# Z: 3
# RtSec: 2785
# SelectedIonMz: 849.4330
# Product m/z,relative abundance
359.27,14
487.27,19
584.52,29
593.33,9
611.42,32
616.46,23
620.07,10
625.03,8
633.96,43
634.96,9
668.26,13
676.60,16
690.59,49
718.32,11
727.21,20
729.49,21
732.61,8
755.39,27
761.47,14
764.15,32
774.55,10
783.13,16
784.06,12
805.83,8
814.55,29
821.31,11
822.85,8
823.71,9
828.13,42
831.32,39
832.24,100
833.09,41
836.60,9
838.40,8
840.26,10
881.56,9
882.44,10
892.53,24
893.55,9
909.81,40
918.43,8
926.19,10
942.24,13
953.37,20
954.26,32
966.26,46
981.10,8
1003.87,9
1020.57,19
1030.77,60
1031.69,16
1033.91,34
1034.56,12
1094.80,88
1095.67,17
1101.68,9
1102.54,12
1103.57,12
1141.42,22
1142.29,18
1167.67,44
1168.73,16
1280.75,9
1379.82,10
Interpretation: HFRGIAQQGGDVIFQYLEQPRS (strong)
Formula: C114H172N34O33 | Theoretical neutral mass: 2545.2826 Da | Matched intensity: 49% | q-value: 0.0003 | Source protein: Uncharacterized protein YkzS (ykzS, C0H405) | Protein positions: 43-64 | Observed mass: 2545.277 Da | Order not shown by the fragments: H1-I5, A6-V12, I13-F14, P20-S22
Annotation:
y3	359.27
y4	487.27
y5	616.46
y6	729.49
y7	892.53
y8	1020.57
y10	1280.75
b5	611.42
b12++	633.96
b14++	764.15
b15++	828.13
b16++	909.81
b17++	966.26
b18++	1030.77
b19++	1094.80
b5-H2O	593.33
b10-H2O	1034.56
b12-H2O++	625.03
b11++ or y9++	584.52
y11++ or b13++	690.59
y9 or b11	1167.67
y11 or b13	1379.82
y7 13C	893.55

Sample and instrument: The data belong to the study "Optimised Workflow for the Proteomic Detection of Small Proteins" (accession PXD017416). Organism(s): Bacillus subtilis subsp. subtilis str. 168. Sample details: strain: 168 trp+; material: cells (intracellular proteins); extract: Lys-C digest; method: LTQ Orbitrap Elite, CID. Fragmentation technique: CID. Fragment m/z values are accurate only to about 0.5.